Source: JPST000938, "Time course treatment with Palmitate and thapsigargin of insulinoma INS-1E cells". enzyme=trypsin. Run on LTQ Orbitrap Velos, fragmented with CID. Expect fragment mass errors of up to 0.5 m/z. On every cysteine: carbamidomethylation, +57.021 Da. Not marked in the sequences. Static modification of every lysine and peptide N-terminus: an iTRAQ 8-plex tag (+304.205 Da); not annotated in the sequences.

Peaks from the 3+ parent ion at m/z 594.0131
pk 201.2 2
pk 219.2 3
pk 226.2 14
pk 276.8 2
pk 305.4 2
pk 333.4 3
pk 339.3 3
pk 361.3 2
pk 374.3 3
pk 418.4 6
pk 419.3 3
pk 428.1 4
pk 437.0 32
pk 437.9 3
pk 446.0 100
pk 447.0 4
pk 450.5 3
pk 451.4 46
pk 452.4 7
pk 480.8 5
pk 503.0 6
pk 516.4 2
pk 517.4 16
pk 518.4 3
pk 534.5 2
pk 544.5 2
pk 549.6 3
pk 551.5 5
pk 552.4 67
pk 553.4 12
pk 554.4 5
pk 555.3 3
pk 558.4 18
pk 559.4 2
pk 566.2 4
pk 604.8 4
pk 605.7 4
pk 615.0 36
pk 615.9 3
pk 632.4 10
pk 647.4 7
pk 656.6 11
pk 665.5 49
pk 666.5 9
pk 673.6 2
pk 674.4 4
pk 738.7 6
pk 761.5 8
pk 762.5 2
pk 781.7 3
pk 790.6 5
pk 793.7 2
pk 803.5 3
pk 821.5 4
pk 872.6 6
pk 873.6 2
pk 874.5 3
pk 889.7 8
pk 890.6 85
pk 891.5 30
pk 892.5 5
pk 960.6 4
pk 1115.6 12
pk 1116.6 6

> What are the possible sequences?
LVDEEPQLTK
Probability correct: 0.99

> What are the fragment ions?
y1^2 at 226.2 | y2^2 at 276.8 | y3^2 at 333.4 | b1 at 418.4 | b5-H2O^2 or y5-H2O^2 at 437.0 | y5^2 or b5^2 at 446.0 | y1 at 451.4 | y1 iso1 at 452.4 | b2 at 517.4 | b2 iso1 at 518.4 | y2-H2O at 534.5 | y2 at 552.4 | y2 iso1 at 553.4 | b7^2 at 558.4 | b8^2 at 615.0 | b3 or y8^2 at 632.4 | b9-H2O^2 at 656.6 | y3 at 665.5 | y3 iso1 at 666.5 | b4 at 761.5 | b4 iso1 at 762.5 | y4 at 793.7 | b5 or y5 at 890.6 | b7 at 1115.6 | b7 iso1 at 1116.6

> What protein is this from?
ATP binding cassette subfamily F member 2 (Abcf2, A0A096MIV5, Rattus norvegicus), residues 613 to 622 (shared; other genes: 1).